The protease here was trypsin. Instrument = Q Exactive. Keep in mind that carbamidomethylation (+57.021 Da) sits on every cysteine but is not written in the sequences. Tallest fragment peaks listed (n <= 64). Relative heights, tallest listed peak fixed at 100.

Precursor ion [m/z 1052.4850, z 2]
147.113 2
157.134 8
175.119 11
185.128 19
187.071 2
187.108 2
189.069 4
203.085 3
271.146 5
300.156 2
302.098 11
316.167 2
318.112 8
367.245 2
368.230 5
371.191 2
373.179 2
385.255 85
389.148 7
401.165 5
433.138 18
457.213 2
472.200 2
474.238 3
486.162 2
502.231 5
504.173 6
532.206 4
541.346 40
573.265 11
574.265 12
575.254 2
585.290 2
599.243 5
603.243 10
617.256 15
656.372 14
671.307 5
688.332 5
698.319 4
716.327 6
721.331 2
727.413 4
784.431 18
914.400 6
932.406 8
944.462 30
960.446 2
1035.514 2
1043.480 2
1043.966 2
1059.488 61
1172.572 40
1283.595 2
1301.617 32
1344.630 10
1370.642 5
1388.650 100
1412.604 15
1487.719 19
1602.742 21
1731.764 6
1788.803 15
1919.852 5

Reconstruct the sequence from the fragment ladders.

Precursor m/z 1052.4850 at 2+ works out to 2102.955 Da neutral mass.

Here is the y series, read from the C-terminus and starting from water plus a proton (19.018):
y1 175.119: +156.101 = R
y3 385.255: +210.136 = tentatively L/I + P, order unknown
y ion 541.346: +156.091 = tentatively R, or G + V, order unknown
y ion 656.372: +115.026 = D
y ion 727.413: +71.041 = A
y ion 784.431: +57.018 = G
y ion 944.462: +160.031 = C(+57.02)
y ion 1059.488: +115.026 = D
y ion 1172.572: +113.084 = L/I
y ion 1301.617: +129.045 = E
y ion 1388.650: +87.033 = S
y ion 1487.719: +99.069 = V
y ion 1602.742: +115.023 = D
y ion 1788.803: +186.061 = tentatively W, or A + D, or E + G, order unknown
y ion 1919.852: +131.049 = M
Step from the final y ion to the whole peptide (MH+): 184.11 = tentatively A + L/I, order unknown

b series, N-terminal residue first, counted from a proton (1.007):
b2 185.128: +184.121 = tentatively A + L/I, order unknown
b3 316.167: +131.039 = M
b ion 502.231: +186.064 = tentatively W, or A + D, or E + G, order unknown
b ion 617.256: +115.025 = D
b ion 716.327: +99.071 = V
b ion 932.406: +216.079 = tentatively D + T, or E + S, order unknown

Result: <184.121>M<186.064>DVSELDCGAD<156.091><210.136>R, incomplete where a mass is shown. L = Leu or Ile.

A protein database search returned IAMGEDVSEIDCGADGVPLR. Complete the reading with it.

184.121 = IA (calculated 184.121)
186.064 = GE (calculated 186.064)
156.091 = GV (calculated 156.090)
210.136 = PL (calculated 210.137)
Total: 2102.961 Da calculated, 2102.955 Da from the precursor.

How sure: 0.99
Peak annotations:
157.134 → a2
175.119 → y1
185.128 → b2
187.071 → internal-GE
187.108 → internal-VS
189.069 → internal-MG
203.085 → internal-AM
302.098 → internal-GED
316.167 → b3
318.112 → internal-MGE
367.245 → y3-H2O
368.230 → y3-NH3
385.255 → y3
389.148 → internal-IDC
401.165 → internal-GEDV
433.138 → internal-MGED
474.238 → a5
502.231 → b5
541.346 → y5
599.243 → b6-H2O
617.256 → b6
656.372 → y6
688.332 → a7
698.319 → b7-H2O
716.327 → b7
727.413 → y7
784.431 → y8
914.400 → b9-H2O
932.406 → b9
944.462 → y9
1043.480 → parent-H2O^2
1043.966 → parent-NH3^2
1059.488 → y10
1172.572 → y11
1283.595 → y12-H2O
1301.617 → y12
1370.642 → y13-H2O
1388.650 → y13
1487.719 → y14
1602.742 → y15
1788.803 → y17
1919.852 → y18